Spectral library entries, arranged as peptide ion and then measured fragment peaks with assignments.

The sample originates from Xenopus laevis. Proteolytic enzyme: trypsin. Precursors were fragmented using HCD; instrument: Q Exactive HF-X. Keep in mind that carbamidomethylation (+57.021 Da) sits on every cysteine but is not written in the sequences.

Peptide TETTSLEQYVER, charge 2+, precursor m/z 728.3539
-----
101.072	110 <imm. Q>,
102.055	101 <imm. E>,
110.072	67,
120.081	113,
129.066	81,
129.102	330,
130.065	92,
130.087	83,
133.043	85,
136.076	181 <imm. Y>,
140.071	137,
141.066	57,
147.113	54,
152.035	55,
156.077	55,
157.097	79,
159.076	78,
159.092	118,
168.066	109,
169.061	162,
173.128	56,
174.160	166,
175.108	106,
175.119	416 <y1>,
185.092	284,
185.165	182,
186.087	323,
188.071	222,
198.088	120,
203.103	988 <a2>,
205.097	203,
213.087	71 <b2-18>,
213.160	97,
213.437	240,
216.098	138,
226.119	69,
227.103	76,
231.098	1000 <b2>,
254.114	53,
255.109	66,
258.108	56 <internal-EQ>,
269.125	58,
272.124	108,
273.120	65,
273.135	122,
276.065	76,
276.135	96,
296.125	61,
301.129	56,
301.638	182,
304.162	230 <y2>,
314.135	192 <b3-18>,
332.145	155 <b3>,
397.174	53,
399.211	64,
403.230	173 <y3>,
415.183	129 <b4-18>,
479.256	58,
484.203	68,
532.269	97,
566.294	250 <y4>,
583.330	78,
595.294	69,
643.304	62,
657.359	89,
661.314	129,
662.319	165,
677.327	63 <y5-17>,
694.353	402 <y5>,
699.334	79,
711.337	114,
712.375	82,
775.409	64,
805.380	94 <y6-18>,
823.393	711 <y6>,
843.421	151,
844.423	208,
896.495	92,
936.479	459 <y7>,
941.399	57,
942.401	66,
956.507	175,
957.504	392,
966.491	66,
1005.504	73 <y8-18>,
1023.512	720 <y8>,
1037.526	61,
1068.541	88,
1085.566	82,
1094.544	59,
1107.551	66,
1124.557	478 <y9>,
1153.587	69,
1156.591	98,
1172.601	209,
1181.586	101,
1224.626	76,
1225.609	669 <y10>,
1252.614	109,
1493.734	56
-----
Match probability: 0.99

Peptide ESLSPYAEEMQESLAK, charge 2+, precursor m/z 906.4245
-----
102.055	39 <a1>,
129.102	38 <y1-18>,
130.086	30 <y1-17>,
136.076	39 <imm. Y>,
143.081	48,
147.113	27 <y1>,
157.097	23,
159.076	28,
173.129	32,
175.144	165,
185.092	35,
199.072	78 <b2-18>,
201.123	46 <y2-17>,
210.087	23,
212.103	37,
213.087	30,
217.082	71 <b2>,
218.150	29 <y2>,
228.098	140,
231.098	25,
233.129	119,
259.165	38,
260.069	47,
261.123	58,
266.150	30,
270.108	37,
276.192	103,
283.140	29,
284.161	30,
294.145	34,
301.150	23,
301.639	94,
312.156	127 <b3-18>,
330.166	25 <b3>,
332.160	44,
341.145	42,
348.155	27,
381.177	30,
390.234	87,
399.188	73 <b4-18>,
404.159	26,
412.185	24,
418.266	40 <y4>,
447.257	501,
473.237	27,
476.163	24,
477.165	26,
544.216	29,
547.201	29,
547.310	31 <y5>,
590.246	42,
631.320	112,
648.328	28,
649.332	100,
673.259	45,
688.342	68,
691.272	23,
698.328	100 <y12(2+)>,
705.338	24,
706.352	373,
722.233	24,
746.263	43,
757.251	27,
764.271	47,
774.254	116,
775.373	200,
791.365	41,
792.268	78,
792.367	50,
793.384	1000,
794.259	29,
806.404	64 <y7>,
816.300	27,
817.302	49,
834.314	32,
859.347	32,
860.340	39,
870.328	30,
877.356	37,
878.356	50,
887.341	81,
888.474	67,
888.901	36,
889.459	72,
897.411	34 <p-18(2+)>,
935.449	66 <y8>,
1001.428	28,
1001.543	48,
1002.540	52,
1019.441	24,
1019.550	176,
1020.555	250,
1064.494	93 <y9>,
1135.533	117 <y10>,
1154.532	27,
1155.544	49,
1298.604	68 <y11>,
1395.646	180 <y12>,
1482.679	55 <y13>,
1584.718	24
-----
Match probability: 0.99

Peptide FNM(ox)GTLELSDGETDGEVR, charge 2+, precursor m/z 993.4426
-----
101.257	96,
113.678	100,
120.081	303 <imm. F>,
129.102	679,
138.055	313,
144.065	132,
174.160	538,
175.118	244 <y1>,
204.086	244,
205.063	141 <internal-M(ox)G>,
214.553	150,
242.149	171,
242.185	120,
262.119	144 <b2>,
274.187	335 <y2>,
301.631	845,
301.653	235,
326.110	94,
366.138	125,
460.250	482 <y4>,
508.119	107,
520.175	121,
532.186	113,
544.820	109,
581.262	139,
676.328	350 <y6>,
714.678	114,
807.308	124,
862.387	642 <y8>,
977.415	434 <y9>,
1064.444	877 <y10>,
1177.532	1000 <y11>,
1306.569	698 <y12>,
1419.663	368 <y13>,
1520.689	186 <y14>,
1521.724	159,
1577.727	217 <y15>,
1614.710	149
-----
Match probability: 0.99

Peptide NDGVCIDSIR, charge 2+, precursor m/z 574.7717
-----
101.071	37,
102.055	25,
103.123	54,
110.071	54,
112.087	22 <imm. R-17>,
115.087	27,
119.049	44,
120.081	89,
128.094	30,
129.102	177,
133.043	83 <imm. C(cam)>,
133.061	35,
136.076	1000,
146.060	28,
147.113	61,
156.089	25,
157.097	21,
157.133	75,
158.092	38 <y1-17>,
159.076	22,
167.045	23,
167.081	21,
174.055	72,
174.160	21,
175.119	211 <y1>,
181.097	26,
183.113	26,
184.072	29,
185.056	91,
185.092	24,
191.082	46,
197.128	24,
201.123	38,
202.050	23,
212.066	29 <b2-18>,
213.051	26 <b2-17>,
226.119	28,
230.077	64 <b2>,
233.092	27,
241.064	36,
246.127	34,
250.118	95,
255.109	27,
257.106	187,
258.090	128,
260.106	25,
268.129	25,
269.088	32 <b3-18>,
270.072	49 <b3-17>,
272.136	65,
274.122	21,
287.098	55 <b3>,
289.162	77,
298.139	27,
299.138	67,
301.643	81,
316.130	75,
323.135	53,
326.171	24,
340.161	20,
341.145	64,
348.118	24,
358.172	26,
369.140	21 <b4-17>,
375.234	122 <y3>,
382.190	42 <y6(2+)>,
415.197	21,
435.198	37,
452.225	471,
458.145	43,
476.159	552,
478.721	25,
479.224	26,
482.261	26,
490.261	170 <y4>,
492.245	24,
510.256	103,
529.221	30,
547.233	74,
557.270	36,
559.319	21,
603.346	152 <y5>,
609.325	45,
615.288	295,
654.308	20,
686.273	23,
724.352	20,
737.304	22,
746.354	20 <y6-17>,
763.376	481 <y6>,
778.350	78,
801.303	30,
820.384	32,
838.394	62,
862.443	79 <y7>,
900.362	47,
919.465	144 <y8>,
964.362	20,
1034.494	32 <y9>,
1044.474	61
-----
Match probability: 0.99

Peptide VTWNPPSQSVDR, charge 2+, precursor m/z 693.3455
-----
101.071	177 <imm. Q>,
106.994	46,
110.072	76,
129.103	157,
136.076	94,
153.429	62,
154.377	58,
159.092	435 <imm. W>,
175.119	162 <y1>,
187.144	283,
201.123	99 <b2>,
214.634	342,
284.103	157,
290.147	64 <y2>,
301.130	138 <internal-WN>,
301.638	229,
369.193	95 <b3-18>,
382.999	62,
443.224	520 <y8(2+)>,
468.113	62,
471.246	112,
711.332	69,
788.389	236 <y7>,
885.442	1000 <y8>,
999.486	184 <y9>,
1106.810	57,
1185.553	76
-----
Match probability: 0.99